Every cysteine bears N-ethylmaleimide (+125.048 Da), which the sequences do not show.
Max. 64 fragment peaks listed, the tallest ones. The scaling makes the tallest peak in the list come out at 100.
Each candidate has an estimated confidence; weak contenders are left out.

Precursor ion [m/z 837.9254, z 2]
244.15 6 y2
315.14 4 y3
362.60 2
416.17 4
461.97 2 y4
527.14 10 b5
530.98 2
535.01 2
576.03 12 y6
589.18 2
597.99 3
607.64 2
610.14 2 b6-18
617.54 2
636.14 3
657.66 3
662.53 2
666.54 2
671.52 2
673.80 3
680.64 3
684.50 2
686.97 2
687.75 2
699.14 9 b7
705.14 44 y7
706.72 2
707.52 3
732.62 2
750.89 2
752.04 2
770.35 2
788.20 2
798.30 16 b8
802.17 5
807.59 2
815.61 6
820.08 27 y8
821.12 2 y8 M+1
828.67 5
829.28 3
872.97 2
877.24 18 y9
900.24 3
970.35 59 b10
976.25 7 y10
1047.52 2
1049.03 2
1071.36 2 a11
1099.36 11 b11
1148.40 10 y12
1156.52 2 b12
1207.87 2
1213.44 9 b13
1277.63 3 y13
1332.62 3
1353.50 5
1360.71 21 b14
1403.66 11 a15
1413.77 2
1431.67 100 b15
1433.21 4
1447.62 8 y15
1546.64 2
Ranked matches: {"ARGLETAVGDEGGFAPK": 0.99}
Molecular formula: C72H115N21O25
Theoretical neutral mass: 1673.8373 Da
Precursor error: -0.6 ppm
Explained intensity: 79%
Bonds covered: 12 of 16
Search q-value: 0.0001

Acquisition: The proteins were cleaved with trypsin. MS/MS on Orbitrap Fusion Lumos, fragmentation by CID. Fragment masses are of low resolution, good to about 0.5 m/z.